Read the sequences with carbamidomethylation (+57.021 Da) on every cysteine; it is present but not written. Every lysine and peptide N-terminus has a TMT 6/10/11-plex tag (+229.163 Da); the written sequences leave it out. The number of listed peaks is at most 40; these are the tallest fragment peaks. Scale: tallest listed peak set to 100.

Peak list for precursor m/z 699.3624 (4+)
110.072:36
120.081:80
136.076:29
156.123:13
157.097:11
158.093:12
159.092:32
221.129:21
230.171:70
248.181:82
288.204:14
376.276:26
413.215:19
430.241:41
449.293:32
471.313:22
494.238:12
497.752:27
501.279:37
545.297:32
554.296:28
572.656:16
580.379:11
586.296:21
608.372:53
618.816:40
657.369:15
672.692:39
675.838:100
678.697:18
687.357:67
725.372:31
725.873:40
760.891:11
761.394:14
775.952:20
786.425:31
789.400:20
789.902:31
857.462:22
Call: LGAHPCELENVAGVNFAVWAPSAR (0.99)
Modifications: only the fixed ones; Calculated mass: 2793.4224 Da; Backbone bonds with an ion: 14 of 23; Source protein: 1,4-alpha-glucan branching enzyme GlgB (glgB, P16954); Taxon: Synechococcus elongatus; Residues whose order the peaks leave open: L1-A3, P5-E7, V14-F16, P21-R24
Peaks accounted for: y4 at 430.241; y5 at 501.279; y6 at 687.357; y7 at 786.425; y8 at 857.462; b3 at 471.313; b4 at 608.372; b7(2+) at 497.752; b8(2+) at 554.296; b9(2+) at 618.816; b10(2+) at 675.838; b11(2+) at 725.372; b12(2+) at 760.891; b13(2+) at 789.400; y1-NH3 at 158.093; y4-NH3 at 413.215; a4 at 580.379; int GV at 157.097; immonium H at 110.072; immonium F at 120.081; immonium W at 159.092; cleaved tag at 230.171; b11(2+) M+1 at 725.873; b12(2+) M+1 at 761.394; b13(2+) M+1 at 789.902

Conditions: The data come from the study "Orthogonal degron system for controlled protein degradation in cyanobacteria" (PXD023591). In terms of species, the sample is from Synechococcus elongatus PCC 7942 = FACHB-805. Sample conditions: strain: PCC 7942; method: TMT labelling, nanoLC-MS/MS Q Exactive HF-X, HCD DDA; mixed conditions: uninduced, 2 h induced, 4 h induced degron system (3 replicates each). Protease: trypsin.